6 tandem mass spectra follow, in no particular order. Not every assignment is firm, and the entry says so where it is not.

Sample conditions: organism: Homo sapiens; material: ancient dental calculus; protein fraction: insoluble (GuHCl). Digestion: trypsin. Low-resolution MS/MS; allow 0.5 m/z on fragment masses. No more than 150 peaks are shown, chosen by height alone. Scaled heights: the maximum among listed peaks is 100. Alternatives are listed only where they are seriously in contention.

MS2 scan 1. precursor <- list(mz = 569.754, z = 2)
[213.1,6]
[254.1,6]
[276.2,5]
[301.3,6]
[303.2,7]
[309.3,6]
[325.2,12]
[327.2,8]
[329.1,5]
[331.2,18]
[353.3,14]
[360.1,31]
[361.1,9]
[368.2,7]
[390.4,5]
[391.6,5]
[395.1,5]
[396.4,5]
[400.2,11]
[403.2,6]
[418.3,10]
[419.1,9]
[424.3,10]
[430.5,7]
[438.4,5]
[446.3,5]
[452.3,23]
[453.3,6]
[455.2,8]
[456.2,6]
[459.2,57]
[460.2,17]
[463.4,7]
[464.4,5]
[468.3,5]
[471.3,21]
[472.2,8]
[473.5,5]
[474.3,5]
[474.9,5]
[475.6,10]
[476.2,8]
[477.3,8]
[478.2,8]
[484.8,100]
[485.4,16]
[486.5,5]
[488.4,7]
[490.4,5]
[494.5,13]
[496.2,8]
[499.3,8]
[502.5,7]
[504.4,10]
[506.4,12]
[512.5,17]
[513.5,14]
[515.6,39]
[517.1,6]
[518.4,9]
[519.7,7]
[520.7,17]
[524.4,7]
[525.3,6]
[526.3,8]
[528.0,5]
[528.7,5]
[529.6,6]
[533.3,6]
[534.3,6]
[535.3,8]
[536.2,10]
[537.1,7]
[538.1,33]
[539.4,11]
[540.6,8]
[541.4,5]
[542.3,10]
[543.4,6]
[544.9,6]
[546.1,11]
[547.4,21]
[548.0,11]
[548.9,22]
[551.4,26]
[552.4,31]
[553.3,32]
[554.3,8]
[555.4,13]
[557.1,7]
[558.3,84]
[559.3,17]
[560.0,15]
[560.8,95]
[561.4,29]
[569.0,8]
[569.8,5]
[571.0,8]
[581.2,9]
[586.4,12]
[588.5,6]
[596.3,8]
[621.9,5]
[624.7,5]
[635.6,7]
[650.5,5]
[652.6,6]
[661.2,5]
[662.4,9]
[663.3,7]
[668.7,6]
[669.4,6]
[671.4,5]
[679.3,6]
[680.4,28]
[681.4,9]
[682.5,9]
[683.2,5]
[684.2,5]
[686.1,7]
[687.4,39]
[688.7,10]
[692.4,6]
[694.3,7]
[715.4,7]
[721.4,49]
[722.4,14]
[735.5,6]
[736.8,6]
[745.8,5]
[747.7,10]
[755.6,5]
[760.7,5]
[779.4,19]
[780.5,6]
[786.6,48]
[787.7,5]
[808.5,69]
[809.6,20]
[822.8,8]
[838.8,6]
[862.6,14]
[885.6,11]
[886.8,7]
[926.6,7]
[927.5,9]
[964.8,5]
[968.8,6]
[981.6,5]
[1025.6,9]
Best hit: LGC[+57.0215]SYVVM[+15.9949]GH - very strong
Calculated mass: 1137.4947 Da
Explained peaks: 213.1 y2, 303.2 a3, 331.2 b3, 360.1 y3, 361.1 y3 M+1, 400.2 b4-H2O, 418.3 b4, 459.2 y4, 460.2 y4 M+1, 484.8 y8^2, 558.3 y5, 559.3 y5 M+1, 560.8 prec-H2O^2, 581.2 b5, 662.4 b6-H2O, 680.4 b6, 681.4 b6 M+1, 721.4 y6, 722.4 y6 M+1, 779.4 b7, 780.5 b7 M+1, 808.5 y7, 809.6 y7 M+1, 1025.6 y9

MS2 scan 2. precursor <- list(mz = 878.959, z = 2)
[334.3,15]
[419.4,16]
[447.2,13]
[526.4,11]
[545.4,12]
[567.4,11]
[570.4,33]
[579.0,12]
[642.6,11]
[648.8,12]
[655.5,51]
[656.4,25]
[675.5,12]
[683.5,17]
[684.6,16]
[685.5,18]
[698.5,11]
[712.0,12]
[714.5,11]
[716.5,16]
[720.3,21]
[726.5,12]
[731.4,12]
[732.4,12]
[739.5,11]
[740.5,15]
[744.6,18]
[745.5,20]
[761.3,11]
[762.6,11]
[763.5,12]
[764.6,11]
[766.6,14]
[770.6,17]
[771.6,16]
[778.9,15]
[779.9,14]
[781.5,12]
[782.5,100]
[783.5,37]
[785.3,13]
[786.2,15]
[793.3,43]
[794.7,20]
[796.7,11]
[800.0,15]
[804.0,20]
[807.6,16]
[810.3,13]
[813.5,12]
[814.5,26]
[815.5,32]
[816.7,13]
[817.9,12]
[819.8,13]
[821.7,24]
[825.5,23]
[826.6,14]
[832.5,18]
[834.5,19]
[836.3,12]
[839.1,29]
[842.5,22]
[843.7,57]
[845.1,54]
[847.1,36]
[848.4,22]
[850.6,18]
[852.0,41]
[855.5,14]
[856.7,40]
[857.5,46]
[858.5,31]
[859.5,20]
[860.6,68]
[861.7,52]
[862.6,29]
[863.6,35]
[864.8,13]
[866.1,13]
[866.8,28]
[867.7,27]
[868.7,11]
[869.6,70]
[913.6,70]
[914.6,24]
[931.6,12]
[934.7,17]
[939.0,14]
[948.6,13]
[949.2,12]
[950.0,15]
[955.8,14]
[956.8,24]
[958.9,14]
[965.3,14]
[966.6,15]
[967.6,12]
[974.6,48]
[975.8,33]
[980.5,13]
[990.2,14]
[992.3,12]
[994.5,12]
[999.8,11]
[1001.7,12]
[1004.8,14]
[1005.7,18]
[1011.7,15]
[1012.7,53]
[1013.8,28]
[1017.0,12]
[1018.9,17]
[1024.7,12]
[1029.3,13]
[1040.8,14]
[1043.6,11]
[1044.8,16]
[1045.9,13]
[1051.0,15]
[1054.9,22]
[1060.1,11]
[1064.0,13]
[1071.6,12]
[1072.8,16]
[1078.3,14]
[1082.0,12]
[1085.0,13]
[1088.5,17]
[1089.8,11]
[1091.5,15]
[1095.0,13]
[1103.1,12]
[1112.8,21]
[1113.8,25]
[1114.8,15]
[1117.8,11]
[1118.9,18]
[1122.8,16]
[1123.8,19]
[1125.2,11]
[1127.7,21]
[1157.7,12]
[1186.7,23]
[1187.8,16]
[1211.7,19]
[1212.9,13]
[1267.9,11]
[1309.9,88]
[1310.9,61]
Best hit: FEGLPSLVMPDGPAGLR with an M+1 precursor - very strong
Calculated mass: 1754.9025 Da
Explained peaks: 334.3 b3, 419.4 a4, 526.4 b5-H2O, 570.4 y6, 655.5 y13^2, 685.5 y7, 716.5 a7, 726.5 b7-H2O, 744.6 b7, 782.5 y8, 783.5 y8 M+1, 843.7 b8, 869.6 prec-H2O^2, 913.6 y9, 914.6 y9 M+1, 974.6 b9, 975.8 b9 M+1, 1012.7 y10, 1013.8 y10 M+1, 1071.6 b10, 1186.7 b11, 1187.8 b11 M+1, 1309.9 y13, 1310.9 y13 M+1

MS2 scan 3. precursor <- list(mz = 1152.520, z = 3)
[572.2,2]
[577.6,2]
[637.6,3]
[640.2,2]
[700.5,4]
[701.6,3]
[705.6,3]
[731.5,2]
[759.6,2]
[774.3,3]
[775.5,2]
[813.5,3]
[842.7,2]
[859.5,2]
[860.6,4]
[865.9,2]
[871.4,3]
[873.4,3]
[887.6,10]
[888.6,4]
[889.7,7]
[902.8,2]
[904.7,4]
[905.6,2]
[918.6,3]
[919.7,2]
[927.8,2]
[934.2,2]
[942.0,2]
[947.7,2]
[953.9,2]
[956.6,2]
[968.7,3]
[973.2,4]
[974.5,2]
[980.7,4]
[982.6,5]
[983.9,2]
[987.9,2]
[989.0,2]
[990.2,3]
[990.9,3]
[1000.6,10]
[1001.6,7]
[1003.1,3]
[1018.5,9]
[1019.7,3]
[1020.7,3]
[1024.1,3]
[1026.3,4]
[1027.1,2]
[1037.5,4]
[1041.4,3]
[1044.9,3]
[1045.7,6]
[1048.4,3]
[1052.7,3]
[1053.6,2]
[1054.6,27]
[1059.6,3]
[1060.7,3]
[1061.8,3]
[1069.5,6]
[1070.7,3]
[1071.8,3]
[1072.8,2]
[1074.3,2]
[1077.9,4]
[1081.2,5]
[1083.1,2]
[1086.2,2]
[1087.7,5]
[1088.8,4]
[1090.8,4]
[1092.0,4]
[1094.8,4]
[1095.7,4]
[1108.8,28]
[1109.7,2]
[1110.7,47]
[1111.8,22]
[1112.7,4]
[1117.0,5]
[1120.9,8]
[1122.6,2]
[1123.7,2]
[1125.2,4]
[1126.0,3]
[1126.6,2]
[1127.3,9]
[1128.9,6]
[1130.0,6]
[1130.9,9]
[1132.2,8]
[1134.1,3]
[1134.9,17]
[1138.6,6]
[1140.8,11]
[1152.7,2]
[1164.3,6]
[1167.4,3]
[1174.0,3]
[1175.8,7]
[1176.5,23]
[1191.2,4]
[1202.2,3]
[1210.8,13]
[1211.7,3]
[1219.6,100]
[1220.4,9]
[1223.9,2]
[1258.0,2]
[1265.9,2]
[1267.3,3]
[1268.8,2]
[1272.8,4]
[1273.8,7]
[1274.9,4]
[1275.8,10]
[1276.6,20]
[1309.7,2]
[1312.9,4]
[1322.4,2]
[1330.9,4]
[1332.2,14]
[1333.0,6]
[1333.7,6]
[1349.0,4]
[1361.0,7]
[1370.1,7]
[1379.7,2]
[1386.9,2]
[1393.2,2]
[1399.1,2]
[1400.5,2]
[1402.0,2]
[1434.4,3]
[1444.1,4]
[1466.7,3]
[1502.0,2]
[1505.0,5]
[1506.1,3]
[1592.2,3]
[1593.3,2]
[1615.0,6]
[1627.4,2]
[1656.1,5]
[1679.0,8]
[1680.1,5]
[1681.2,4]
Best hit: no confident match

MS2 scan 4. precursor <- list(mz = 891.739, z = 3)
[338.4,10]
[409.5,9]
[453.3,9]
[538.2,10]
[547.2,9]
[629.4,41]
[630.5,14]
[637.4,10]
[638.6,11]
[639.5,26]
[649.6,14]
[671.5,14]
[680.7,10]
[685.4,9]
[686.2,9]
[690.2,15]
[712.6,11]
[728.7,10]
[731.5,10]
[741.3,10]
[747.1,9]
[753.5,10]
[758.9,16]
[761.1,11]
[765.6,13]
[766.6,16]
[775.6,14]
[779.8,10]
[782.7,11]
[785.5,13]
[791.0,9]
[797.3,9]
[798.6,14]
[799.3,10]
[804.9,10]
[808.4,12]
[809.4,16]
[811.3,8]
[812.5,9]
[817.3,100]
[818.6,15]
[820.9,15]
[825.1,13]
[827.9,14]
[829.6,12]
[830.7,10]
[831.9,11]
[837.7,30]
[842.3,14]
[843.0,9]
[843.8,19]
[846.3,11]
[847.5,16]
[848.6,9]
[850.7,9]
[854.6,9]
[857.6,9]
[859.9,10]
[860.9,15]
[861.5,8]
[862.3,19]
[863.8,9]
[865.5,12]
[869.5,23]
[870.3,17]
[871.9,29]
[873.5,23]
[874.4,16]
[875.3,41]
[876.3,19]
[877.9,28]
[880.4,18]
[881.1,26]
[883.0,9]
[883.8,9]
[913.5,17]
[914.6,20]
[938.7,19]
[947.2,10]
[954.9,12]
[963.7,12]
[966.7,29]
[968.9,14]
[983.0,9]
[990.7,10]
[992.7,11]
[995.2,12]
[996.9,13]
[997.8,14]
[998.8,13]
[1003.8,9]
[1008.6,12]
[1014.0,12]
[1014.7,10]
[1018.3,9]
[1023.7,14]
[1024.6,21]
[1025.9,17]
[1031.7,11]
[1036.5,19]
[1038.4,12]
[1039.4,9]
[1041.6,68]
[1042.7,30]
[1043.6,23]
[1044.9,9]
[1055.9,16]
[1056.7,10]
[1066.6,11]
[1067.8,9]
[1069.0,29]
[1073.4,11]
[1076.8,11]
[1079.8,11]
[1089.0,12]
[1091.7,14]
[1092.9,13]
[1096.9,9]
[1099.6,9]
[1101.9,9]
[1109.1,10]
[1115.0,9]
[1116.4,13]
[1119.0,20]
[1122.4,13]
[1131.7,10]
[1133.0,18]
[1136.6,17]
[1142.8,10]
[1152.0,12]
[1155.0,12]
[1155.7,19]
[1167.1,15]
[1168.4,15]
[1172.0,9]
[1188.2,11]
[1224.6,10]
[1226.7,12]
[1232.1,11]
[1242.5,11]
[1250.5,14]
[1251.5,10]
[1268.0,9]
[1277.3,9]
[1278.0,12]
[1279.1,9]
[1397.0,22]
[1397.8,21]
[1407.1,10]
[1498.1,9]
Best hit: TEFC[+57.0215]FLDQPEEPTIEAQ[+0.9840]VEAYR - weak
Explained peaks: 338.4 y2, 409.5 y3, 637.4 y5, 639.5 y11^2, 685.4 b5, 766.6 y6, 798.6 b6, 817.3 y14^2, 837.7 y7, 854.6 b14^2, 881.1 y15^2, 913.5 b7, 938.7 y16^2, 966.7 y8, 995.2 y17^2, 1041.6 b8, 1042.7 b8 M+1, 1079.8 y9

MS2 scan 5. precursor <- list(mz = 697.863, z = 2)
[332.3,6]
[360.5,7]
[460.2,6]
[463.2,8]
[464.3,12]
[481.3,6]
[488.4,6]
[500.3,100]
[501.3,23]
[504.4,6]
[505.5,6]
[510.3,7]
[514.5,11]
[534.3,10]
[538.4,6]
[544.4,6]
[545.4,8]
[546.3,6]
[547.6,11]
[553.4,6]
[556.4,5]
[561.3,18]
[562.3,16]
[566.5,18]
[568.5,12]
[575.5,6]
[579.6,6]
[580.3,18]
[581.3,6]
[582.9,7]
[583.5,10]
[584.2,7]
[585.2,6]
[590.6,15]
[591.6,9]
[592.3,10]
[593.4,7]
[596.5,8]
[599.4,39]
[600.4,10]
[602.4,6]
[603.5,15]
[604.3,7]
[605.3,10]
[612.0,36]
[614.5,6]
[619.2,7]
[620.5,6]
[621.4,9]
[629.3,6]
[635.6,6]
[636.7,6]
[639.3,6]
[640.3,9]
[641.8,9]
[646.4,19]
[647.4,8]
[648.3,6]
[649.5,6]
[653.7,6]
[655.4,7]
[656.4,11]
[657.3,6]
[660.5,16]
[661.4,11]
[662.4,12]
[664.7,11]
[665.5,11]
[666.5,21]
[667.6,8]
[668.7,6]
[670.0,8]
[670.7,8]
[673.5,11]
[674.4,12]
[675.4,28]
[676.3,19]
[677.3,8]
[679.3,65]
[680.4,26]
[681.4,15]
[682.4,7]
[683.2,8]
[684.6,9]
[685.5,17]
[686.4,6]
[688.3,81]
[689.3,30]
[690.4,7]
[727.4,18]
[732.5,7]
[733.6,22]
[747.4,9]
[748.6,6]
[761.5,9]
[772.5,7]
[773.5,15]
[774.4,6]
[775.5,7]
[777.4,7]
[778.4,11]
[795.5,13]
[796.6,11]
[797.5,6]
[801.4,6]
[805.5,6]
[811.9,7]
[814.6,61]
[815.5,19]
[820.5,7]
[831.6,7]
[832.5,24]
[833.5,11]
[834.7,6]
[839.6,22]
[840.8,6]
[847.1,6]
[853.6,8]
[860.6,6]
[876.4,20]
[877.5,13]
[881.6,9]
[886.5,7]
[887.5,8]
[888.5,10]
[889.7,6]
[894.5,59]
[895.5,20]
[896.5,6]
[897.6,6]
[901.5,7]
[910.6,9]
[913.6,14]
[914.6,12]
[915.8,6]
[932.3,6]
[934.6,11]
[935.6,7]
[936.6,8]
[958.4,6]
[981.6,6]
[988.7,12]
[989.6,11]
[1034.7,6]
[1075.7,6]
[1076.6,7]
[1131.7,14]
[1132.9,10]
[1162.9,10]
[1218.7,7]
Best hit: FVSM[+15.9949]VSQVPEVR with an M+1 precursor - moderate
Explained peaks: 463.2 b4-H2O, 481.3 b4, 500.3 y4, 501.3 y4 M+1, 580.3 b5, 599.4 y5, 600.4 y5 M+1, 688.3 prec-H2O^2, 727.4 y6, 777.4 b7-H2O, 778.4 b7-NH3, 795.5 b7, 814.6 y7, 815.5 y7 M+1, 876.4 b8-H2O, 877.5 b8-H2O M+1, 894.5 b8, 895.5 b8 M+1, 913.6 y8

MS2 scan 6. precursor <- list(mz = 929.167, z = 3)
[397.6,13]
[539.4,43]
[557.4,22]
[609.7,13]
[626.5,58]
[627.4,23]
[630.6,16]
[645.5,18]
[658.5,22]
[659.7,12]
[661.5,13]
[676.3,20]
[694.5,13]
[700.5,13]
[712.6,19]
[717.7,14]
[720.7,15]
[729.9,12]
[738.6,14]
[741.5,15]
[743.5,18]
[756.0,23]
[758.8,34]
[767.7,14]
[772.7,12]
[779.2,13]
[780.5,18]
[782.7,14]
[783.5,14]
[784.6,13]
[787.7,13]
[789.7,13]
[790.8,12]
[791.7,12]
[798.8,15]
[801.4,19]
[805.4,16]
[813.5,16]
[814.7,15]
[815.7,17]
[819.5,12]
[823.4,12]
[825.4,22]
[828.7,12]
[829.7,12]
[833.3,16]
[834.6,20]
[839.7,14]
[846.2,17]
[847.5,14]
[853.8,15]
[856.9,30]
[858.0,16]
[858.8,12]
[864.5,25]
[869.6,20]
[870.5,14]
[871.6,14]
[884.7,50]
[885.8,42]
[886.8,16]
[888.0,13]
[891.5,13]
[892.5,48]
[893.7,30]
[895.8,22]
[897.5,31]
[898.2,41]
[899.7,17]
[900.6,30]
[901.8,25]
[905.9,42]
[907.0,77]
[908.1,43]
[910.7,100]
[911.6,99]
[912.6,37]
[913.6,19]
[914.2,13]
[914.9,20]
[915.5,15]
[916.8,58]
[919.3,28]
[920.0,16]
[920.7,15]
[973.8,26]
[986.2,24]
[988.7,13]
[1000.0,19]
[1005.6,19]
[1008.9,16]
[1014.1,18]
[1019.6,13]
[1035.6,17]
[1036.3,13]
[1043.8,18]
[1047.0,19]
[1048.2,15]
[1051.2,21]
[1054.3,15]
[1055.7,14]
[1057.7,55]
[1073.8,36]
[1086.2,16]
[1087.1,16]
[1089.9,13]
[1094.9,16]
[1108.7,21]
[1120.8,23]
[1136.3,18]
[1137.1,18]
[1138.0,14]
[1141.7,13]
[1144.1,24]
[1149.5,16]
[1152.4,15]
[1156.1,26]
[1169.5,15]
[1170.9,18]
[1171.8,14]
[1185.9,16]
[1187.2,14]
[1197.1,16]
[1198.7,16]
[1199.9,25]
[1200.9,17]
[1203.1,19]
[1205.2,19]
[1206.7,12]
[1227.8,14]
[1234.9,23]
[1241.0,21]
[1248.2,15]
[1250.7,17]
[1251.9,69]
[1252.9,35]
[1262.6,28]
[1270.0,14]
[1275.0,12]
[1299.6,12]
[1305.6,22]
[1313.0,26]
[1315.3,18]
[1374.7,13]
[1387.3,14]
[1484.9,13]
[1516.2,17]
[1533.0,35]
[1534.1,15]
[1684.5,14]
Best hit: none found